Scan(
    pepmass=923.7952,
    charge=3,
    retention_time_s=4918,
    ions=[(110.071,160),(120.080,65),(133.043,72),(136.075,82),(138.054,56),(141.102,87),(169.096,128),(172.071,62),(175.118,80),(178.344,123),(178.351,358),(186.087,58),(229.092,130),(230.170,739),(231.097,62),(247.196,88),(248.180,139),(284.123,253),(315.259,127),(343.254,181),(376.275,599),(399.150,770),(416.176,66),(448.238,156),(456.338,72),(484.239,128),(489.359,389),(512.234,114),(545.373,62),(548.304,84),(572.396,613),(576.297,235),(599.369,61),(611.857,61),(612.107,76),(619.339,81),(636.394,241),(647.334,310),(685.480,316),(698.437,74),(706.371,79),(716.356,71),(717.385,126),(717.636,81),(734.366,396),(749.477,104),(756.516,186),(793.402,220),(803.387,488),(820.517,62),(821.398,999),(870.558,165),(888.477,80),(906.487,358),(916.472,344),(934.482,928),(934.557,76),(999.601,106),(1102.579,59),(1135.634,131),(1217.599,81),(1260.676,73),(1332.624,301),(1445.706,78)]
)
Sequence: [TMT6plex]-W[Dioxidation]QASSLPADDLC[Carbamidomethyl]TENAIM[Oxidation]LK[TMT6plex] (90%)
Theoretical neutral mass: 2768.3767 Da
Error: -4.7 ppm
Cleavages seen: 16 of 19
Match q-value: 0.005
Precursor neutral mass: 2768.364 Da
Matched peaks: y1 = 376.275 | y2 = 489.359 | y3 = 636.394 | y4 = 749.477 | y5 = 820.517 | y6 = 934.557 | b1 = 448.238 | b2 = 576.297 | b3 = 647.334 | b4 = 734.366 | b5 = 821.398 | b6 = 934.482 | b8 = 1102.579 | b9 = 1217.599 | b10 = 1332.624 | b11 = 1445.706 | y3-CH4SO = 572.396 | y4-CH4SO = 685.480 | y5-CH4SO = 756.516 | y6-CH4SO = 870.558 | y7-CH4SO = 999.601 | y9-CH4SO = 1260.676 | b4-H2O = 716.356 | b5-H2O = 803.387 | b6-H2O = 916.472 | a2 = 548.304 | a3 = 619.339 | a4 = 706.371 | a5 = 793.402 | a6 = 906.487 | PA-CO internal = 141.102 | PA internal = 169.096 | NA internal = 186.087 | TE internal = 231.097 | PAD internal = 284.123 | PADD internal = 399.150 | TENA internal = 416.176 | PADDL internal = 512.234 | imm. C(cam) = 133.043 | tag ion = 230.170

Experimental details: Species listed for the study: Homo sapiens and Mus musculus. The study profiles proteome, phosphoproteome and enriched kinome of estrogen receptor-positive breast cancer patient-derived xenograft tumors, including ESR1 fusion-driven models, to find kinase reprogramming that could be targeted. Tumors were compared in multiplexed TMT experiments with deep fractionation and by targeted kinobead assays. The sample: material: patient-derived xenograft tumor; clinical group: ER-positive breast cancer; fraction: 04. Digestion of the proteins employed trypsin. The spectra come from LTQ Orbitrap, and fragmentation was by HCD.